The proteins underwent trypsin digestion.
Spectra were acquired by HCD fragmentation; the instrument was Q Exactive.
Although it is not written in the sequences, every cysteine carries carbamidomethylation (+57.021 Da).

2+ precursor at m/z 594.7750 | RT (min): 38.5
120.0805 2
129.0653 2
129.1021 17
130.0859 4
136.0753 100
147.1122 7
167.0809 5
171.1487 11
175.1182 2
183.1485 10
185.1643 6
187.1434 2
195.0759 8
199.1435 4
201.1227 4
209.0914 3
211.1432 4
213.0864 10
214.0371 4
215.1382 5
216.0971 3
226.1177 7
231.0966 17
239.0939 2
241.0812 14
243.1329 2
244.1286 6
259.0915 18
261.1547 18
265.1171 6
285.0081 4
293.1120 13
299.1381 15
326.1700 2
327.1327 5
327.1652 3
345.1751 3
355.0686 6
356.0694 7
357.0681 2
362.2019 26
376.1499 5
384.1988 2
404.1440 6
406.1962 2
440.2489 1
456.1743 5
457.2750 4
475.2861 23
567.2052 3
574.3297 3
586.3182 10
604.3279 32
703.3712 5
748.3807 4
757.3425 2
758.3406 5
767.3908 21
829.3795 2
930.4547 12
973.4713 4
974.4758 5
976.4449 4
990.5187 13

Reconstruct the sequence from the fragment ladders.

The precursor appears at m/z 594.7750 with charge 2+; its neutral mass is 1187.535 Da.

Here is the y series, read from the C-terminus and starting from water plus a proton (19.018):
y1 147.1122: +128.0944 = K
y2 261.1547: +114.0425 = N
y3 362.2019: +101.0472 = T
y4 475.2861: +113.0842 = L/I
y5 604.3279: +129.0418 = E
y6 767.3908: +163.0629 = Y
y7 930.4547: +163.0639 = Y
End of the y ladder to MH+: 258.09 = a mass that would fit E + E

From these steps alone: [258.09 Da]YYELTNK. L = Leu or Ile.

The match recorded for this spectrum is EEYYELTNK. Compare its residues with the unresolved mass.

The gap of 258.09 is EE, calculated 258.085.
Total: 1187.535 Da calculated, 1187.535 Da from the precursor.

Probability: 0.99
Fragment matches:
Y immonium 136.0753
y(5) 604.3279
y(3) 362.2019
y(4) 475.2861
y(6) 767.3908
b(2) 259.0915
y(2) 261.1547
a(2) 231.0966
y(1)-H2O 129.1021
internal YY-CO 299.1381
b(2)-H2O 241.0812
internal EY 293.1120
y(7) 930.4547
y(5)-H2O 586.3182
y(1) 147.1122
b(3)-H2O 404.1440
internal EY-CO 265.1171
y(2)-NH3 244.1286
internal EYY 456.1743
internal LT 215.1382
internal YY 327.1327
y(4)-H2O 457.2750
y(1)-NH3 130.0859
internal TN 216.0971
y(3)-NH3 345.1751
b(4)-H2O 567.2052
internal LT-CO 187.1434
internal EL 243.1329
y(6)(2+) 384.1988
internal YEL 406.1962